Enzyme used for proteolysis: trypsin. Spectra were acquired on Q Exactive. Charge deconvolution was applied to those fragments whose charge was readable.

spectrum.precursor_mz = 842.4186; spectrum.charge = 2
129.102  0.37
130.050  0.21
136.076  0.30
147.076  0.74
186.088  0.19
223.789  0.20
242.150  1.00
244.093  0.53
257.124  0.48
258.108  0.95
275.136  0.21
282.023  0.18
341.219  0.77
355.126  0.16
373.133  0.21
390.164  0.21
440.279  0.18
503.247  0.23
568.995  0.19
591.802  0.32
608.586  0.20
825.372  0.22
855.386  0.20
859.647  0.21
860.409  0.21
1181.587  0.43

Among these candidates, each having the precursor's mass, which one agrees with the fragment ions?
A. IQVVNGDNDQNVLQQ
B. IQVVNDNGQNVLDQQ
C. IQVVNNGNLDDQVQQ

B; IQVVNDNGQNVLDQQ. The b and y ions that match come to 5 for A, 8 for B and 5 for C.

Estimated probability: 99%
Fragment ions: 130.050 = y1-NH3, 147.076 = y1, 186.088 = internal-GQ, 242.150 = b2, 244.093 = internal-DQ, 257.124 = y2-H2O, 258.108 = y2-NH3, 275.136 = y2, 341.219 = b3, 373.133 = y3-NH3, 390.164 = y3, 440.279 = b4, 503.247 = y4, 1181.587 = b11